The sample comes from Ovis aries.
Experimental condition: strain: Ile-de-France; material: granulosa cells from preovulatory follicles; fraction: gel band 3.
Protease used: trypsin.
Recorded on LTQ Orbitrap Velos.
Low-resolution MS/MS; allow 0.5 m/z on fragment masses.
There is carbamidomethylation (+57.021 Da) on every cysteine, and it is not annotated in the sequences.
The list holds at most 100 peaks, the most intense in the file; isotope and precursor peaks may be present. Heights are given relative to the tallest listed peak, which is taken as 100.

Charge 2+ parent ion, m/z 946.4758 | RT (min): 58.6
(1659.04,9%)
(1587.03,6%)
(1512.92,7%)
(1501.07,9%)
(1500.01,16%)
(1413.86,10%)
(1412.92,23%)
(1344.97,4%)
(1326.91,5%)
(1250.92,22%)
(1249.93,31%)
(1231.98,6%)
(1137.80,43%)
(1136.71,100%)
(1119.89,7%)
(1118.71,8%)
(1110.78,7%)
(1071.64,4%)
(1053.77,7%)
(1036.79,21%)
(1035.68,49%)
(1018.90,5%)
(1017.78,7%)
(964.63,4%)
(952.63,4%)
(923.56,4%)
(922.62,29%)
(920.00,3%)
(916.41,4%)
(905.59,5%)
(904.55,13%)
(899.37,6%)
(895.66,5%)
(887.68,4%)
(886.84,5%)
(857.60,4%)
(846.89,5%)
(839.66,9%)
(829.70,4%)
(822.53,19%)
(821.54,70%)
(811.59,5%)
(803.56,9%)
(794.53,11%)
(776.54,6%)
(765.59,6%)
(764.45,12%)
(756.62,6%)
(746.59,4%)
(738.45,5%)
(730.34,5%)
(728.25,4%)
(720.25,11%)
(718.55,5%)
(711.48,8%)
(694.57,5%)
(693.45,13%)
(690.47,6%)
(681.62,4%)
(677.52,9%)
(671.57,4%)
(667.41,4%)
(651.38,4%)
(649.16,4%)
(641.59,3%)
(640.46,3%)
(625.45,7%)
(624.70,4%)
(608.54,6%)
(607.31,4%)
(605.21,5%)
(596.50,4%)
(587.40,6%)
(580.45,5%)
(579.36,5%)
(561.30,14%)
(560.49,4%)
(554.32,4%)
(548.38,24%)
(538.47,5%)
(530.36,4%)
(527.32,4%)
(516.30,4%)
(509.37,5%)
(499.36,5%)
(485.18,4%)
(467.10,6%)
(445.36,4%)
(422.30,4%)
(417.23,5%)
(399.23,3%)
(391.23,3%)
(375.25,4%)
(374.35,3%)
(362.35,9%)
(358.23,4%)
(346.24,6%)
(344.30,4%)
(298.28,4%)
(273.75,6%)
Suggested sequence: YAASSYLTLTGSEWKSK, almost certain, 99%
Elemental formula: C86H130N20O28
Mass error: +0.4 ppm
Intensity explained: 65%
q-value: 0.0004
Measured neutral mass: 1890.937 Da
Residues whose order the peaks leave open: Y1-A3, S16-K17
Peak labels: y3-H2O at 344.30, y3 at 362.35, b4-H2O at 375.25, y4-H2O at 530.36, y4 at 548.38, y5 at 677.52, b7-H2O at 738.45, y6-H2O at 746.59, b7 at 756.62, y6 at 764.45, y6 isotope at 765.59, y7-H2O at 803.56, y7 at 821.54, y7 isotope at 822.53, b8-H2O at 839.66, b8 at 857.60, y8-H2O at 904.55, y8 at 922.62, y8 isotope at 923.56, b9-H2O at 952.63, y9 at 1035.68, y9 isotope at 1036.79, b10 at 1071.64, b11-H2O at 1110.78, y10-H2O at 1118.71, y10 at 1136.71, y10 isotope at 1137.80, y11 at 1249.93, y11 isotope at 1250.92, y12 at 1412.92, y12 isotope at 1413.86, y13 at 1500.01, y13 isotope at 1501.07, b14-H2O at 1512.92, y14 at 1587.03, b15 at 1659.04